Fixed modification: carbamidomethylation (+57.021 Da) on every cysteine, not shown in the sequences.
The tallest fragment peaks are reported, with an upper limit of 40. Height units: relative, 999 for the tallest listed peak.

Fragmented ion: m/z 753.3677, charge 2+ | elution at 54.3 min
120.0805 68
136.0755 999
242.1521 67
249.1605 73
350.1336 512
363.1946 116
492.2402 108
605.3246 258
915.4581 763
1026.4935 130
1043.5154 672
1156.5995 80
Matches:
#1 ADYLQYFLESTR - very high, 99%
Theoretical neutral mass: 1504.7198 Da
Mass error: +0.7 ppm
Intensity explained: 96%
Backbone bonds with an ion: 6 of 11
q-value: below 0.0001
Source protein: Glutathione hydrolase proenzyme (RAM_14045, A0A9R0NV79)
Species: Amycolatopsis mediterranei
Measured neutral mass: 1504.721 Da
Matched peaks:
120.08 imm F
136.08 imm Y
350.13 b3
363.19 y3
492.24 y4
605.32 y5
915.46 y7
1026.49 y8-NH3
1043.52 y8
1156.60 y9

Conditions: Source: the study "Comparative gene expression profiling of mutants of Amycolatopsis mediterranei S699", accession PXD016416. Biological source: Amycolatopsis mediterranei S699. Recorded for this sample: material: cells. Proteins were cut into peptides with trypsin. Instrument for these spectra: Q Exactive.